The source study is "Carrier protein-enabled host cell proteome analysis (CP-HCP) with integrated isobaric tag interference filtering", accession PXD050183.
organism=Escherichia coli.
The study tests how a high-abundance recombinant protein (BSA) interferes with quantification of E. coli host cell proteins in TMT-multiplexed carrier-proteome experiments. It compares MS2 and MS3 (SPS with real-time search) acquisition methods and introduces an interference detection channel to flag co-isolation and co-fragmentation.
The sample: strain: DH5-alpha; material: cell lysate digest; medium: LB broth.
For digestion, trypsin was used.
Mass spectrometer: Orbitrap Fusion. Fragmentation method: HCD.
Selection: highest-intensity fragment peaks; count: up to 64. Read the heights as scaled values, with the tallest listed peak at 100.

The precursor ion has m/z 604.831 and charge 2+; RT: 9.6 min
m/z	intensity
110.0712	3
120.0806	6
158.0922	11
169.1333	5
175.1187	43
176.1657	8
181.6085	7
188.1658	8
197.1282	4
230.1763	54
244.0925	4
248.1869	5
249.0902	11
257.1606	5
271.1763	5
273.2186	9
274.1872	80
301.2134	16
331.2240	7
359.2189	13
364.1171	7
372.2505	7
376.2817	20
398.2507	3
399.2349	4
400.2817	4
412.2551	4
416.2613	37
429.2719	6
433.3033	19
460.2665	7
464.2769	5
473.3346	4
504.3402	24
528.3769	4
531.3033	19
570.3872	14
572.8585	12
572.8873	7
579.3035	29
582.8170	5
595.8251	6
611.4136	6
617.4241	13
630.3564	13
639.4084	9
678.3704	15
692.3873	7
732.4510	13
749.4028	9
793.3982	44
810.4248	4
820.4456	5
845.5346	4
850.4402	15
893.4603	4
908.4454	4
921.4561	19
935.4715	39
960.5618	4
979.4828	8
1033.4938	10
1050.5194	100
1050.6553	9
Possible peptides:
1. [TMT6plex]-AYDLGADVR [near certain, 99%]
Mods: a TMT 6/10/11-plex tag on the N-terminus; Chemical formula: C50[13C]4H86N13[15N]O17; Theoretical neutral mass: 1207.6400 Da; Matched intensity: 29%; Organism: Escherichia coli
Ion assignments: 274.1872 = y2, 175.1187 = y1, 935.4715 = b7, 579.3035 = b3, 630.3564 = y6, 158.0922 = y1-NH3, 749.4028 = b5, 692.3873 = b4, 595.8251 = parent-H2O++, 257.1606 = y2-NH3, 464.2769 = b2, 820.4456 = b6, 244.0925 = GAD internal, 908.4454 = y8